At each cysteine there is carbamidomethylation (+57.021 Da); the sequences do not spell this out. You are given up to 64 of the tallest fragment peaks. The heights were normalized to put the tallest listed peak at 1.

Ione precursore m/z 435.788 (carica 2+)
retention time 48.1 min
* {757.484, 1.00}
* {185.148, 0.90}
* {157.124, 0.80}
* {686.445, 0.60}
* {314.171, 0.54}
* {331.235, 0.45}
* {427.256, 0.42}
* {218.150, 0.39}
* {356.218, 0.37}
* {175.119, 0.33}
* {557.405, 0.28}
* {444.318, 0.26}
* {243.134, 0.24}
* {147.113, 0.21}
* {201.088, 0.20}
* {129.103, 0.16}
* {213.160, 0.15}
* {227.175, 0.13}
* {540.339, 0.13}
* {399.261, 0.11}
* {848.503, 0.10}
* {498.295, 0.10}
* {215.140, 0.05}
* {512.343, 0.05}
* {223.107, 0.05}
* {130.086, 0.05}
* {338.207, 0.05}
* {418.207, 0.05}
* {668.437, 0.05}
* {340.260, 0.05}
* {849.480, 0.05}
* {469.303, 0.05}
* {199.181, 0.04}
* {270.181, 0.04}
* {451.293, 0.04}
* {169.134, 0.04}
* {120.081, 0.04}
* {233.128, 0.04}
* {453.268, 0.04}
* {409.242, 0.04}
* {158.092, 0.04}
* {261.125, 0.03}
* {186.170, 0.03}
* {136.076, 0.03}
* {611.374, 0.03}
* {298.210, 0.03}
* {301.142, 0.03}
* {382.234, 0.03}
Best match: IAELLLAK (confidence 99%)
Chemical formula: C41H75N9O11; Bonds covered: 7 of 7; Organism: Brucella abortus; Order not shown by the fragments: none
Peaks accounted for:
129.103,y1-H2O
130.086,y1-NH3
147.113,y1
199.181,LL-CO internal
201.088,AE internal
215.140,EL-CO internal
218.150,y2
227.175,LL internal
243.134,EL internal
314.171,b3
331.235,y3
338.207,ELL-H2O internal
340.260,LLL internal
356.218,ELL internal
399.261,a4
409.242,b4-H2O
427.256,b4
444.318,y4
469.303,ELLL internal
512.343,a5
540.339,b5
557.405,y5
668.437,y6-H2O
686.445,y6
757.484,y7

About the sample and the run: Material from Brucella abortus was analysed. Sample details: strain: 104-M; material: cells. The proteins had been digested by trypsin. Spectrometer: Q Exactive.